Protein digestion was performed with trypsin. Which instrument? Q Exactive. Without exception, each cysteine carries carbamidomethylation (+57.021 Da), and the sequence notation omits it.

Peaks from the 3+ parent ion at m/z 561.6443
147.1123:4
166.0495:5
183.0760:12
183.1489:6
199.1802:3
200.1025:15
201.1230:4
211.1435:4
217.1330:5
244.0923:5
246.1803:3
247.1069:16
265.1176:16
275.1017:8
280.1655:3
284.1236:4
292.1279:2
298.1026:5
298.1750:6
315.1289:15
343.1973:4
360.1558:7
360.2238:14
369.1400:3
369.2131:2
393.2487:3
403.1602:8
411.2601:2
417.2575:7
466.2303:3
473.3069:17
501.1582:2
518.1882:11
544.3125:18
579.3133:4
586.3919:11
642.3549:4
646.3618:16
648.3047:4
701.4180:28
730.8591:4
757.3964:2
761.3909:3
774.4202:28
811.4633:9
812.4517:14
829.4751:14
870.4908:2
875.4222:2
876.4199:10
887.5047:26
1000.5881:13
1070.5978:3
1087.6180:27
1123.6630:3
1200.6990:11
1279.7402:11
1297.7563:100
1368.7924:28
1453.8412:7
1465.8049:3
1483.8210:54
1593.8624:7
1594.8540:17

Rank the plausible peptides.
* AQDAPLSLLQTQGGRK (99%)

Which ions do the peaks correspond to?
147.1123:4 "y1+"
166.0495:5 "?"
183.0760:12 "b2-NH3+"
183.1489:6 "PL-CO internal"
199.1802:3 "?"
200.1025:15 "b2+"
201.1230:4 "LS internal"
211.1435:4 "PL internal"
217.1330:5 "?"
244.0923:5 "QD internal"
246.1803:3 "?"
247.1069:16 "?"
265.1176:16 "?"
275.1017:8 "?"
280.1655:3 "PLS-H2O internal"
284.1236:4 "DAP internal"
292.1279:2 "?"
298.1026:5 "b3-NH3+"
298.1750:6 "PLS internal"
315.1289:15 "b3+"
343.1973:4 "LQT internal"
360.1558:7 "?"
360.2238:14 "?"
369.1400:3 "b4-NH3+"
369.2131:2 "APLS internal"
393.2487:3 "?"
403.1602:8 "?"
411.2601:2 "PLSL internal"
417.2575:7 "y4+"
466.2303:3 "?"
473.3069:17 "?"
501.1582:2 "?"
518.1882:11 "?"
544.3125:18 "y10++"
579.3133:4 "?"
586.3919:11 "?"
642.3549:4 "?"
646.3618:16 "y6+"
648.3047:4 "?"
701.4180:28 "?"
730.8591:4 "?"
757.3964:2 "y7-NH3+"
761.3909:3 "?"
774.4202:28 "y7+"
811.4633:9 "?"
812.4517:14 "?"
829.4751:14 "?"
870.4908:2 "?"
875.4222:2 "?"
876.4199:10 "?"
887.5047:26 "y8+"
1000.5881:13 "y9+"
1070.5978:3 "y10-NH3+"
1087.6180:27 "y10+"
1123.6630:3 "?"
1200.6990:11 "y11+"
1279.7402:11 "y12-H2O+"
1297.7563:100 "y12+"
1368.7924:28 "y13+"
1453.8412:7 "?"
1465.8049:3 "y14-H2O+"
1483.8210:54 "y14+"
1593.8624:7 "y15-H2O+"
1594.8540:17 "y15-NH3+"

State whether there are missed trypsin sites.
1 altogether: after R15.

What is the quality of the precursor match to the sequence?
That is an error of 0.0 ppm, since the calculated m/z is 561.6443.